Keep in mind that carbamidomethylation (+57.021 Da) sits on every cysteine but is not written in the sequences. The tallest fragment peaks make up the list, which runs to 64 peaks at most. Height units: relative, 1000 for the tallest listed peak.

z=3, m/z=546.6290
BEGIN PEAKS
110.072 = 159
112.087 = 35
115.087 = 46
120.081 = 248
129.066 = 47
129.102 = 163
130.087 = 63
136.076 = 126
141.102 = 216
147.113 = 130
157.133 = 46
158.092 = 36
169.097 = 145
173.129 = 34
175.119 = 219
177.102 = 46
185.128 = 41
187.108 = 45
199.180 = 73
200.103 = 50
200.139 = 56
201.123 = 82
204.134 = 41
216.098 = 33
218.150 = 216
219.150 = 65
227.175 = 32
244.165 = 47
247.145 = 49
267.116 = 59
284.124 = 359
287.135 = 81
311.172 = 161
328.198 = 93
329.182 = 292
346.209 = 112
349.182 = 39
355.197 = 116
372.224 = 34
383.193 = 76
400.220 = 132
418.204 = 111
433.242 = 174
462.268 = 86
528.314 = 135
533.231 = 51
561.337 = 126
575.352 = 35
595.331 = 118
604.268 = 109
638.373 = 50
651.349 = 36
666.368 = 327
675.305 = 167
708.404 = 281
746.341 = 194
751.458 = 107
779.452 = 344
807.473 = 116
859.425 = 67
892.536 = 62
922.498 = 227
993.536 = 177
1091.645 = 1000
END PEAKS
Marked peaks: 779.452 b9, 666.368 b8, 175.119 y1, 746.341 y7, 675.305 y6, 595.331 b7, 418.204 y3, 604.268 y5, 751.458 a9, 287.135 y2-NH3, 859.425 y8, 892.536 b10, 267.116 y4++, 533.231 y4, 200.103 int. GAA, 638.373 a8, 158.092 y1-NH3, 112.087 R-NH3 immonium
Proposed peptides:
1) RPGAAAAALLAAADNER	0.99
Elemental formula: C68H116N24O23; Precursor error: +0.4 ppm; Backbone bonds with an ion: 9 of 16; Protein match: LOW QUALITY PROTEIN: nuclear pore complex protein Nup133 (LOC118275776, A0A9R0DQW6); Species: Spodoptera frugiperda; Neutral mass: 1636.865 Da; Residues whose order the peaks leave open: R1-A7, N15-E16

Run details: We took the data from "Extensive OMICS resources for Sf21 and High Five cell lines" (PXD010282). The study's record names Spodoptera frugiperda and Trichoplusia ni. Experimental condition: strain: Sf21; material: cells; extract: tryptic peptides, high pH reversed-phase prefractionated; method: MaxQuant Andromeda peak list, HCD FTMS. The protease here was trypsin. Processing: isotope clusters collapsed and converted to charge 1; other peaks left as measured.